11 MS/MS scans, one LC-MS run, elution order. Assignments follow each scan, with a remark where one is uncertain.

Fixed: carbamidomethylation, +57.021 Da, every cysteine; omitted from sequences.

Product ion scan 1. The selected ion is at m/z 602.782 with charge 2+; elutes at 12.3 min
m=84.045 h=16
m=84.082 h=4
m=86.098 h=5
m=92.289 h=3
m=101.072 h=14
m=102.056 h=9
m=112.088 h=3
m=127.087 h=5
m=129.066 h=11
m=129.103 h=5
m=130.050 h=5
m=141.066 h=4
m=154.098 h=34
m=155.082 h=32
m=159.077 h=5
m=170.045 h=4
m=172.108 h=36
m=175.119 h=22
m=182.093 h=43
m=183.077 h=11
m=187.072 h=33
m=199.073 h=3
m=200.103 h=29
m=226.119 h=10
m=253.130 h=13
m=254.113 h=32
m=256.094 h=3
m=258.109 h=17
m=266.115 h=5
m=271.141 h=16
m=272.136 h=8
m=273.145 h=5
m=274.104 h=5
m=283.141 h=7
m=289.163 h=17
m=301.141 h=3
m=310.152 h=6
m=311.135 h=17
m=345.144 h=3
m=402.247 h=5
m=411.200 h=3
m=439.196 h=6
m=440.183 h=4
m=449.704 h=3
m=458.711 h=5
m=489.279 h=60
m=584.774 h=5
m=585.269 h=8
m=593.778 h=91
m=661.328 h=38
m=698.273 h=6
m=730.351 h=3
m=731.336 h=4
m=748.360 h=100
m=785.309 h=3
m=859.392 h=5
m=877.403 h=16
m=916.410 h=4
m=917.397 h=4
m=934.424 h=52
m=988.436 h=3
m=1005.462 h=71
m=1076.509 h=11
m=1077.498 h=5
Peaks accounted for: 175.119 = y1 +R, 289.163 = y2 +N, 402.247 = y3 +I, 489.279 = y4 +S, 661.328 = y6 +GD, 748.360 = y7 +S, 877.403 = y8 +E, 934.424 = y9 +G, 1005.462 = y10 +A, 1076.509 = y11 +A, 200.103 = b2 +QA, 271.141 = b3 +A, 916.410 = b10, 272.136 = y2-NH3, 730.351 = y7-H2O, 731.336 = y7-NH3, 859.392 = y8-H2O, 917.397 = y9-NH3, 458.711 = y9-H2O 2+, 988.436 = y10-NH3, 182.093 = b2-H2O, 183.077 = b2-NH3, 253.130 = b3-H2O, 254.113 = b3-NH3, 310.152 = b4-H2O, 311.135 = b4-NH3, 440.183 = b5-NH3, 698.273 = b8-H2O, 785.309 = b9-H2O, 101.072 = a1, 172.108 = a2, 593.778 = precursor-H2O 2+, 129.066 = internal AG, 159.077 = internal GE-CO, 187.072 = internal GE, 256.094 = internal GES-H2O, 258.109 = internal AGE, 274.104 = internal GES, 345.144 = internal AGES, 84.045 = imm E-H2O, 86.098 = imm L/I, 102.056 = imm E, 112.088 = imm R-NH3
Top hit: QAAGESGDSINR
Match probability: 99%
Theoretical neutral mass: 1203.5480 Da; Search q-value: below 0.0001; Taxon: Gibberella zeae; Order not shown by the fragments: G7-D8

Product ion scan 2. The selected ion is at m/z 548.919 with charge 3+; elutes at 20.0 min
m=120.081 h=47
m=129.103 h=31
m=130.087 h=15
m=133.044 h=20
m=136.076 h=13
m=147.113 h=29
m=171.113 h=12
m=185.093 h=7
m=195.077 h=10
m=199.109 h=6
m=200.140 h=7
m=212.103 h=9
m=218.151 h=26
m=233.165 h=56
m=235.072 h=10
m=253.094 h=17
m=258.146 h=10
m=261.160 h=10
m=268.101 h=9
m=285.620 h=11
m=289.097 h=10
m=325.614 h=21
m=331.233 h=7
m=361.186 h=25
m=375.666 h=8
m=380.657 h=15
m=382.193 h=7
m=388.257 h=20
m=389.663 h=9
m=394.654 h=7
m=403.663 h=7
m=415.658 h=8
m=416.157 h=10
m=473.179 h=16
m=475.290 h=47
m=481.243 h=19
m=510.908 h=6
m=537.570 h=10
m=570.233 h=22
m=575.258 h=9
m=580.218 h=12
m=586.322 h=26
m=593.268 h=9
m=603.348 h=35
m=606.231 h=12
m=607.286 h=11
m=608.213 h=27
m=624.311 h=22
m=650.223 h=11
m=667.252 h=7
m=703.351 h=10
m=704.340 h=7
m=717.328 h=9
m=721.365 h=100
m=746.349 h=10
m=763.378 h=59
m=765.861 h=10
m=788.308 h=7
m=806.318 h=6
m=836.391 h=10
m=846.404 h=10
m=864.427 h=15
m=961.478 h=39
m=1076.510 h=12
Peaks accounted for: 147.113 = y1 +K, 218.151 = y2 +A, 331.233 = y3 +L, 388.257 = y4 +G, 475.290 = y5 +S, 603.348 = y6 +Q, 763.378 = y7 +C, 382.193 = y7 2+, 864.427 = y8 +T, 961.478 = y9 +P, 481.243 = y9 2+, 1076.510 = y10 +D, 607.286 = y11 2+ +H, 717.328 = y13 2+ +GY, 765.861 = y14 2+ +P, 510.908 = y14 3+, 212.103 = b2 +NP, 129.103 = y1-H2O, 130.087 = y1-NH3, 200.140 = y2-H2O, 586.322 = y6-NH3, 746.349 = y7-NH3, 195.077 = b2-NH3, 667.252 = b6-NH3, 258.146 = internal SGL, 416.157 = internal YHD, 473.179 = internal GYHD, 570.233 = internal PGYHD, 133.044 = imm C(cam), 136.076 = imm Y
Top hit: NPGYHDPTCQSGLAK
Match probability: 99%
Theoretical neutral mass: 1643.7362 Da; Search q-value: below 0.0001; Taxon: Gibberella zeae; Order not shown by the fragments: G3-Y4

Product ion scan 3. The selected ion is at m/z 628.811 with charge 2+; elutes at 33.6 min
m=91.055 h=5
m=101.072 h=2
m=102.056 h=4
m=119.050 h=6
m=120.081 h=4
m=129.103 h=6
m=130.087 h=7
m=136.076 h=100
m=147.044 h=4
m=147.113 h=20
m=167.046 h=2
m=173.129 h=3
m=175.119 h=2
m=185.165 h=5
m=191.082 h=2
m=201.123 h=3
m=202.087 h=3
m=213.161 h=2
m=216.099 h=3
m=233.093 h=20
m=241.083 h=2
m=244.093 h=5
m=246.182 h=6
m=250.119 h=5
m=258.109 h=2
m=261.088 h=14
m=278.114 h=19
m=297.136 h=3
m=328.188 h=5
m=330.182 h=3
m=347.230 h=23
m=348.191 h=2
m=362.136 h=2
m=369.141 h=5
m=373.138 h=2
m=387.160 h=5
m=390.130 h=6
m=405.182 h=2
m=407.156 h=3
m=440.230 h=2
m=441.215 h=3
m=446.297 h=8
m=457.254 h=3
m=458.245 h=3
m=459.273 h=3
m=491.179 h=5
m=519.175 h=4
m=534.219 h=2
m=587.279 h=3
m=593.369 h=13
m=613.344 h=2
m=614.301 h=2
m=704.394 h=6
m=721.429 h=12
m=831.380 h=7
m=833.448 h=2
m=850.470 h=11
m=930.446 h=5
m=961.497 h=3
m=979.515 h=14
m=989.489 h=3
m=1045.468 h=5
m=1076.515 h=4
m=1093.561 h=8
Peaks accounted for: 147.113 = y1 +K, 246.182 = y2 +V, 347.230 = y3 +T, 446.297 = y4 +V, 593.369 = y5 +F, 721.429 = y6 +Q, 850.470 = y7 +E, 979.515 = y8 +E, 1093.561 = y9 +N, 278.114 = b2 +YN, 407.156 = b3 +E, 129.103 = y1-H2O, 130.087 = y1-NH3, 704.394 = y6-NH3, 833.448 = y7-NH3, 961.497 = y8-H2O, 261.088 = b2-NH3, 390.130 = b3-NH3, 519.175 = b4-NH3, 250.119 = a2, 173.129 = internal VT-CO, 201.123 = internal VT, 216.099 = internal NE-CO, 244.093 = internal NE, 258.109 = internal EQ, 330.182 = internal FVT-H2O, 348.191 = internal FVT, 373.138 = internal NEE, 405.182 = internal EQF, 534.219 = internal EEQF, 101.072 = imm Q, 102.056 = imm E, 120.081 = imm F, 136.076 = imm Y
Top hit: YNEEQFVTVK
Match probability: 99%
Theoretical neutral mass: 1255.6085 Da; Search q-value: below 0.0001; Order not shown by the fragments: none

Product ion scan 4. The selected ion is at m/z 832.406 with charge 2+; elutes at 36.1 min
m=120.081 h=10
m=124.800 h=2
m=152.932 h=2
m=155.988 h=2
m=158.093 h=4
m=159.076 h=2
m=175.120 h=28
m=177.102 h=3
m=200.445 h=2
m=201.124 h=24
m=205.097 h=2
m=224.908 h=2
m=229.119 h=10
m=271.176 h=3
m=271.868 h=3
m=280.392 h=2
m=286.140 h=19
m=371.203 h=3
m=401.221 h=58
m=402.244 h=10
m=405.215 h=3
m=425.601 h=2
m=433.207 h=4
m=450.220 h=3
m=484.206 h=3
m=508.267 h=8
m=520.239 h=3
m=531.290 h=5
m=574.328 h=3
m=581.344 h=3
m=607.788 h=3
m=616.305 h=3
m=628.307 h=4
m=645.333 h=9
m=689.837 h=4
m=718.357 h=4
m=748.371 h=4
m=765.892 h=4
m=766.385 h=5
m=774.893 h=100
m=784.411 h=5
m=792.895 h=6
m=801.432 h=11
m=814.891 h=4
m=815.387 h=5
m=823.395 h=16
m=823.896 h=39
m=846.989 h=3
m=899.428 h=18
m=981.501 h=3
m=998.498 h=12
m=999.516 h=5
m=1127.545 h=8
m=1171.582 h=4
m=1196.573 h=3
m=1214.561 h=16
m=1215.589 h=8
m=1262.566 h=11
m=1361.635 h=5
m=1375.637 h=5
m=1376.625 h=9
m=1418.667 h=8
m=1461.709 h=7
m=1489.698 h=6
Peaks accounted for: 175.120 = y1 +R, 402.244 = y3 +NI, 531.290 = y4 +E, 645.333 = y5 +N, 801.432 = y6 +R, 508.267 = y8 2+ +VD, 616.305 = y10 2+ +SE, 689.837 = y11 2+ +F, 718.357 = y12 2+ +G, 774.893 = y13 2+ +L, 229.119 = b2 +DL, 286.140 = b3 +G, 433.207 = b4 +F, 520.239 = b5 +S, 1262.566 = b11, 1376.625 = b12 +N, 1489.698 = b13 +I, 158.093 = y1-NH3, 271.176 = y2-NH3, 628.307 = y5-NH3, 784.411 = y6-NH3, 899.428 = y7-NH3, 450.220 = y7-NH3 2+, 998.498 = y8-NH3, 1127.545 = y9-NH3, 607.788 = y10-NH3 2+, 1361.635 = y11-NH3, 1418.667 = y12-NH3, 765.892 = y13-H2O 2+, 766.385 = y13-NH3 2+, 201.124 = a2, 405.215 = a4, 823.395 = precursor-H2O 2+, 823.896 = precursor-NH3 2+, 177.102 = internal GF-CO, 205.097 = internal GF, 371.203 = internal VDR, 120.081 = imm F
Top hit: DLGFSEVDRNENIR
Match probability: 99%
Theoretical neutral mass: 1662.7962 Da; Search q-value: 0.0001; Order not shown by the fragments: V7-D8

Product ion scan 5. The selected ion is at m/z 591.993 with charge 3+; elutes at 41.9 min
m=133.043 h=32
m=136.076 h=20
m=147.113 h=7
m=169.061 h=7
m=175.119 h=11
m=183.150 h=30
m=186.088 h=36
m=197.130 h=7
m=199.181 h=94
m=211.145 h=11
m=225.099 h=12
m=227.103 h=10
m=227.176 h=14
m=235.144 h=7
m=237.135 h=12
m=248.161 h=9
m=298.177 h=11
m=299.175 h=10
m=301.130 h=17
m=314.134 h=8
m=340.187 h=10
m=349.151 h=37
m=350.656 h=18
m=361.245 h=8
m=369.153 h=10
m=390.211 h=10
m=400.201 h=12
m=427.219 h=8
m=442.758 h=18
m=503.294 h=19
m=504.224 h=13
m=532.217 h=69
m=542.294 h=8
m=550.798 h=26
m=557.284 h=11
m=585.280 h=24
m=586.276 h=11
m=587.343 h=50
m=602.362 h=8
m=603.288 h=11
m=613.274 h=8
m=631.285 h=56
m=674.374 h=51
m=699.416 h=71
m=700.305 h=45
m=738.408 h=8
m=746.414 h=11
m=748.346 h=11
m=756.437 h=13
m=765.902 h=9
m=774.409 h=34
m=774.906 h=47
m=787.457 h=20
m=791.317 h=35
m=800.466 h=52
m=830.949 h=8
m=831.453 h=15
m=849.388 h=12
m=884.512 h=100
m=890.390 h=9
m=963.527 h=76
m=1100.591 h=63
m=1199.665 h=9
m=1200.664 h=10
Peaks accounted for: 175.119 = y1 +R, 390.211 = y3 +TN, 503.294 = y4 +L, 602.362 = y5 +V, 699.416 = y6 +P, 800.466 = y7 +T, 963.527 = y8 +Y, 1100.591 = y9 +H, 550.798 = y9 2+, 1199.665 = y10 +V, 774.409 = y13 2+ +GQY, 830.949 = y14 2+ +I, 227.176 = b2 +LI, 199.181 = a2, 298.177 = internal TPV, 299.175 = internal IGQ, 349.151 = internal GQY, 400.201 = internal YVH, 136.076 = imm Y, 774.906 = y13 2+ isotope, 831.453 = y14 2+ isotope, 1200.664 = y10 isotope
Top hit: LIGQYVHYTPVLTNR
Match probability: 99%
Theoretical neutral mass: 1772.9574 Da; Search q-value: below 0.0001; Taxon: Gibberella zeae; Order not shown by the fragments: G3-Y5, T13-N14
Probably co-isolated: HSSGYVCVPLSPELTK, 3+, precursor 591.97. Ions: 147.113 = y1, 225.099 = b2, 248.161 = y2, 361.245 = y3, 369.153 = b4, 532.217 = b5, 587.343 = y5, 631.285 = b6, 674.374 = y6, 787.457 = y7, 791.317 = b7, 884.512 = y8, 890.390 = b8

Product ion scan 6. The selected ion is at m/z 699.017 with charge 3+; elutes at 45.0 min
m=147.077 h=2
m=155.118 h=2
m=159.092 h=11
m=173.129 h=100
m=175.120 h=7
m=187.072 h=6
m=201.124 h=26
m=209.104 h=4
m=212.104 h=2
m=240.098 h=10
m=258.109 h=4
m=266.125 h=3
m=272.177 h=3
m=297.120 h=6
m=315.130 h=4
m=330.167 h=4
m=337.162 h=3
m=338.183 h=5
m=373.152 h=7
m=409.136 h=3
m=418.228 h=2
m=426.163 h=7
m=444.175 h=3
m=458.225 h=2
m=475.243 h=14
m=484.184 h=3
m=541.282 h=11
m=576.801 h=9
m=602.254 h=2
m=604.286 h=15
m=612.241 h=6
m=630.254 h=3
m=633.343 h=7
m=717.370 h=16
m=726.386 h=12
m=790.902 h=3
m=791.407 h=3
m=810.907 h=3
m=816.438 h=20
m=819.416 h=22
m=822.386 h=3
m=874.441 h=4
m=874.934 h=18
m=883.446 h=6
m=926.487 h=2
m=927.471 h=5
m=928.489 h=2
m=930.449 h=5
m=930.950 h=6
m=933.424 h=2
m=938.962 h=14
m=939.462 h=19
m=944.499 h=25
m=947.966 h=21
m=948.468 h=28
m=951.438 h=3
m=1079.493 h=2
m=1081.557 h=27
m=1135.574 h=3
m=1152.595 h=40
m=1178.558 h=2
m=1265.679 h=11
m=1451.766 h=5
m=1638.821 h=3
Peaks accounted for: 175.120 = y1 +R, 338.183 = y2 +Y, 475.243 = y3 +H, 604.286 = y4 +E, 717.370 = y5 +I, 816.438 = y6 +V, 944.499 = y7 +Q, 1081.557 = y8 +H, 541.282 = y8 2+, 1152.595 = y9 +A, 576.801 = y9 2+, 1265.679 = y10 +I, 633.343 = y10 2+, 1451.766 = y11 +W, 726.386 = y11 2+, 790.902 = y12 2+ +E, 819.416 = y13 2+ +G, 883.446 = y14 2+ +Q, 947.966 = y15 2+ +E, 201.124 = b2 +TV, 330.167 = b3 +E, 458.225 = b4 +Q, 810.907 = b14 2+, 926.487 = y7-H2O, 927.471 = y7-NH3, 1135.574 = y9-NH3, 874.441 = y14-H2O 2+, 874.934 = y14-NH3 2+, 938.962 = y15-H2O 2+, 939.462 = y15-NH3 2+, 173.129 = a2, 187.072 = internal GE, 209.104 = internal AH, 240.098 = internal EQ-H2O, 258.109 = internal EQ, 266.125 = internal HQ, 297.120 = internal EQG-H2O, 315.130 = internal EQG, 337.162 = internal AHQ, 373.152 = internal GEW, 444.175 = internal EQGE, 159.092 = imm W, 791.407 = y12 2+ isotope, 948.468 = y15 2+ isotope
Top hit: TVEQGEWIAHQVIEHYR
Match probability: 99%
Theoretical neutral mass: 2094.0283 Da; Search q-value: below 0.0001; Taxon: Gibberella zeae; Order not shown by the fragments: T1-V2

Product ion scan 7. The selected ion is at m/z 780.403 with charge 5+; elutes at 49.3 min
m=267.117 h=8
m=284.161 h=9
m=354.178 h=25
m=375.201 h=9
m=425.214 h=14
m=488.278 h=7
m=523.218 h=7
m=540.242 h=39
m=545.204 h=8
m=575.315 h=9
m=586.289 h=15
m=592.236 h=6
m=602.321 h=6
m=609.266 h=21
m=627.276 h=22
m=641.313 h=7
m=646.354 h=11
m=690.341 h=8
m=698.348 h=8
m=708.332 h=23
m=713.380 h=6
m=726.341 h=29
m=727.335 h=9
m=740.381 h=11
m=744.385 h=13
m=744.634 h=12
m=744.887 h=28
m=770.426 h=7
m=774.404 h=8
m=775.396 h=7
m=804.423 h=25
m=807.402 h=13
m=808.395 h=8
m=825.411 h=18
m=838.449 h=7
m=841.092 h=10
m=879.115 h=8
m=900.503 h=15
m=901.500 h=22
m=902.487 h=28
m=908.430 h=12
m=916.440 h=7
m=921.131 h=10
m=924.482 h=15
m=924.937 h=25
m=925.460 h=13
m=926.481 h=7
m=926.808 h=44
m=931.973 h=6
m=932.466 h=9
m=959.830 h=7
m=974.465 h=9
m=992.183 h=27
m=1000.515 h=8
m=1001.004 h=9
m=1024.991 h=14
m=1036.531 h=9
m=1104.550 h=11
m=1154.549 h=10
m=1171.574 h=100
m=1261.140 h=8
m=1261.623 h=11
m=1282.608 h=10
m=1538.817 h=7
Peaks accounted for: 375.201 = y3 +NNK, 488.278 = y4 +L, 575.315 = y5 +S, 646.354 = y6 +A, 774.404 = y7 +Q, 1171.574 = y11, 586.289 = y11 2+, 775.396 = y14 2+ +LHQ, 931.973 = y17 2+ +LAE, 1000.515 = y18 2+ +H, 1104.550 = y20 2+ +HA, 1261.140 = y23 2+ +AEL, 841.092 = y23 3+, 926.808 = y26 3+ +SGL, 959.830 = y27 3+ +V, 992.183 = y28 3+ +P, 825.411 = b8, 924.482 = b9 +V, 1154.549 = y11-NH3, 1282.608 = y12-NH3, 641.313 = y12-H2O 2+, 807.402 = b8-H2O, 808.395 = b8-NH3, 284.161 = internal SVP, 354.178 = internal PQQ, 425.214 = internal PQQA, 540.242 = internal PQQAD, 627.276 = internal PQQADS
Top hit: VVPQQADSVPVSGLAELHAHLAELHQPGNEQASLNNK
Match probability: 90%
Theoretical neutral mass: 3896.9769 Da; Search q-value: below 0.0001; Taxon: Gibberella zeae; Order not shown by the fragments: V1-S8, S12-L14, A15-L17, H18-A19, L21-E23, L24-Q26, P27-E30, N35-K37

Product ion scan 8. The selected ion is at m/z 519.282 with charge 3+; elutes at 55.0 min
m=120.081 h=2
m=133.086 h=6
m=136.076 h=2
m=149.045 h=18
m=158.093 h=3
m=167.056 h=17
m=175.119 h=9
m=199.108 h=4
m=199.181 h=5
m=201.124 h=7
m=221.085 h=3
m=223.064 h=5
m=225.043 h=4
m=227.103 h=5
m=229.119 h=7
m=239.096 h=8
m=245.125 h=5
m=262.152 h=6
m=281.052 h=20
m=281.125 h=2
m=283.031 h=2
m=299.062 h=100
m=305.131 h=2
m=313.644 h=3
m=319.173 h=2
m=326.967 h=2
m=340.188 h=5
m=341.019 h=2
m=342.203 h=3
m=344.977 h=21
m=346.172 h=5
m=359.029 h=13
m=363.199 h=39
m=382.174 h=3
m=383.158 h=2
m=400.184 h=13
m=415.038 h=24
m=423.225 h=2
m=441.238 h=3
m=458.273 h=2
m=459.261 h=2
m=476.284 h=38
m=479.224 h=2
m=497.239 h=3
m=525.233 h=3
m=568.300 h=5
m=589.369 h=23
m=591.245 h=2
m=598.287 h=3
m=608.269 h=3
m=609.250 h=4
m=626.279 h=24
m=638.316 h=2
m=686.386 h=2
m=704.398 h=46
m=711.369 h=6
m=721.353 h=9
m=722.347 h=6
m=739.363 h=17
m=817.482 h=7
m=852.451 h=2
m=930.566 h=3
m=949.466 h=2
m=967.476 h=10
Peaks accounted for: 175.119 = y1 +R, 262.152 = y2 +S, 363.199 = y3 +T, 476.284 = y4 +I, 589.369 = y5 +L, 704.398 = y6 +D, 817.482 = y7 +I, 930.566 = y8 +L, 199.108 = b2 +TP, 400.184 = b4 +SN, 497.239 = b5 +P, 626.279 = b6 +E, 739.363 = b7 +L, 852.451 = b8 +I, 967.476 = b9 +D, 158.093 = y1-NH3, 245.125 = y2-NH3, 346.172 = y3-NH3, 458.273 = y4-H2O, 459.261 = y4-NH3, 686.386 = y6-H2O, 382.174 = b4-H2O, 383.158 = b4-NH3, 479.224 = b5-H2O, 608.269 = b6-H2O, 609.250 = b6-NH3, 721.353 = b7-H2O, 949.466 = b9-H2O, 598.287 = a6, 711.369 = a7, 201.124 = internal ID-CO, 227.103 = internal PE, 229.119 = internal ID, 340.188 = internal PEL, 342.203 = internal LID, 525.233 = internal PSNPE, 568.300 = internal PELID, 638.316 = internal PSNPEL
Top hit: TPSNPELIDLITSR
Match probability: 99%
Theoretical neutral mass: 1554.8253 Da; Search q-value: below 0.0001; Taxon: Gibberella zeae; Order not shown by the fragments: T1-P2, S3-N4

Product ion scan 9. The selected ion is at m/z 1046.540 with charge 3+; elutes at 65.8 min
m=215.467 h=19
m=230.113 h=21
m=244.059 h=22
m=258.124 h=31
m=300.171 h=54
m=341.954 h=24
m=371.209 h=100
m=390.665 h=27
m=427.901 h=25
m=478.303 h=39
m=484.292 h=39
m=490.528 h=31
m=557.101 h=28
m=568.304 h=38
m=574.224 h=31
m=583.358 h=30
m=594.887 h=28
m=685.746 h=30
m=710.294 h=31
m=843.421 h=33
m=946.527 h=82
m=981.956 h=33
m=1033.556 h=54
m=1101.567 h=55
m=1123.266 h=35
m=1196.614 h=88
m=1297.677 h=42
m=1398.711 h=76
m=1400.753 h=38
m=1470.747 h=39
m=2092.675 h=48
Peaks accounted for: 478.303 = y4, 946.527 = y8, 1033.556 = y9 +S, 1196.614 = y10 +Y, 1297.677 = y11 +T, 1398.711 = y12 +T, 300.171 = b2 +IW, 371.209 = b3 +A, 484.292 = b4 +L, 583.358 = b5 +V, 1101.567 = b10, 230.113 = internal QT, 258.124 = internal WA
Top hit: IWALVNTTSDPQTQLATTYSPEELAFIK
Match probability: 90%
Theoretical neutral mass: 3136.5968 Da; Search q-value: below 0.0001; Taxon: Gibberella zeae; Order not shown by the fragments: I1-W2, N6-D10, P11-A16, P21-L24, A25-K28

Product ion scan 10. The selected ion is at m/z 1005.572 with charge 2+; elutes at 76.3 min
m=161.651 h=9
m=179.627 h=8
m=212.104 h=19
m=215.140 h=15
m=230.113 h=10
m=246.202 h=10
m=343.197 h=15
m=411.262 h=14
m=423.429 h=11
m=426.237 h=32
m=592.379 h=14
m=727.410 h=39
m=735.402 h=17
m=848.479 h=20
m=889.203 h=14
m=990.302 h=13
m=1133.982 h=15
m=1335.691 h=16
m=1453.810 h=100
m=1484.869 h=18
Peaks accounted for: 1453.810 = y13, 727.410 = y13 2+, 215.140 = b2 +TL, 343.197 = b3 +Q, 426.237 = b4-H2O, 212.104 = internal QT-H2O, 230.113 = internal QT
Top hit: TLQTLPPAQLLDILSQMK
Match probability: 60%

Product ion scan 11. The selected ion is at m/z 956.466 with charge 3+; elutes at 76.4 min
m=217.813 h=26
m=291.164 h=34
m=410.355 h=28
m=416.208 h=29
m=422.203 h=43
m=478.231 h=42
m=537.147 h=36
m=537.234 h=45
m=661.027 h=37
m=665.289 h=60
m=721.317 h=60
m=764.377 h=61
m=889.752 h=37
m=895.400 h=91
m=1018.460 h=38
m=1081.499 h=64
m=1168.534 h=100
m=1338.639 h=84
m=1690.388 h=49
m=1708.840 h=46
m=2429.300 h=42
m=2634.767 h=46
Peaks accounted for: 291.164 = y3 +SGK, 422.203 = y4 +M, 537.234 = y5 +D, 665.289 = y6 +Q, 895.400 = y8 +MV, 1081.499 = y10 +SV, 1168.534 = y11 +S, 1338.639 = y13 +GI, 478.231 = b4, 721.317 = b6 +EN, 1018.460 = b9 +PEA
Top hit: YSQVENPEAVADILGISSVMVQDMSGK
Match probability: 90%
Theoretical neutral mass: 2866.3729 Da; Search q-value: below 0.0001; Taxon: Gibberella zeae; Order not shown by the fragments: Y1-V4, E5-N6, P7-A9, V10-L14, G15-I16, S18-V19, M20-V21, S25-K27

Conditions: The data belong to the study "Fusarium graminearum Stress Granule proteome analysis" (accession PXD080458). Taxonomy: Fusarium graminearum. The sample: extract: stress granule-enriched fraction. The protease used was trypsin. MS instrument: Q Exactive.